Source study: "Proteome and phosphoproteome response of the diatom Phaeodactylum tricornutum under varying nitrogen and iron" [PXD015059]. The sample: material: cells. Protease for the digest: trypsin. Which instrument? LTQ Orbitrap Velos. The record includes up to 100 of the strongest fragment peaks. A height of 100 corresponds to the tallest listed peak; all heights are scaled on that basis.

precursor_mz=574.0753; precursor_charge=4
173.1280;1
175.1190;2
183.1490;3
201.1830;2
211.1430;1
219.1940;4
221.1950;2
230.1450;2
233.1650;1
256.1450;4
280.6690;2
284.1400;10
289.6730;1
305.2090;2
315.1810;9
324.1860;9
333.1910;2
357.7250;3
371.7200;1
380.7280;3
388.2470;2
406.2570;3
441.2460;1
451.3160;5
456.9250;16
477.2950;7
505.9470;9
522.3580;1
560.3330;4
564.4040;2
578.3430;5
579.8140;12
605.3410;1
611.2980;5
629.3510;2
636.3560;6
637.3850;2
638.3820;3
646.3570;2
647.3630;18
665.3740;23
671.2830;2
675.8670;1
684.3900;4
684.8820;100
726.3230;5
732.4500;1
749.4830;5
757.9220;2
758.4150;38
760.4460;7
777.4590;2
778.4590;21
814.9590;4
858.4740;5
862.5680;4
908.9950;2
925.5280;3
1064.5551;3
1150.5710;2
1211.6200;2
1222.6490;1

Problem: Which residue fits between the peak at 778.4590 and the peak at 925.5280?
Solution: Here the gap is 147.0690, a match for phenylalanine (F) with its residue mass of 147.0684.

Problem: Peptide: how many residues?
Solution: Its length is 14 residues.

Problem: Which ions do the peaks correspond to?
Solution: 175.1190 y1+ +R, 611.2980 y4+ +C[+57.0215]YI, 726.3230 y5+ +D, 579.8140 y6++ +K[+304.2054], 636.3560 y7++ +I, 684.8820 y8++ +P, 456.9250 y8+++, 758.4150 y9++ +F, 505.9470 y9+++, 814.9590 y10++ +I, 858.4740 y11++ +S, 908.9950 y12++ +T, 406.2570 b1+ +[+304.2054]-T, 477.2950 b2+ +A, 578.3430 b3+ +T, 665.3740 b4+ +S, 778.4590 b5+ +I, 925.5280 b6+ +F, 560.3330 b3-H2O+, 647.3630 b4-H2O+, 760.4460 b5-H2O+, 637.3850 a4+, 183.1490 internal PI-CO, 211.1430 internal PI, 305.2090 whole tag

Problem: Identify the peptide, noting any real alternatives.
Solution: [+304.2054]-TATSIFPIK[+304.2054]DC[+57.0215]YIR
Reliability: 0.99

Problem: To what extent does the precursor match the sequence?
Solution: theoretical_mz=574.0763; error=-1.8 ppm.

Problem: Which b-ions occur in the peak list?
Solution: b1, b2, b3, b4, b5 and b6.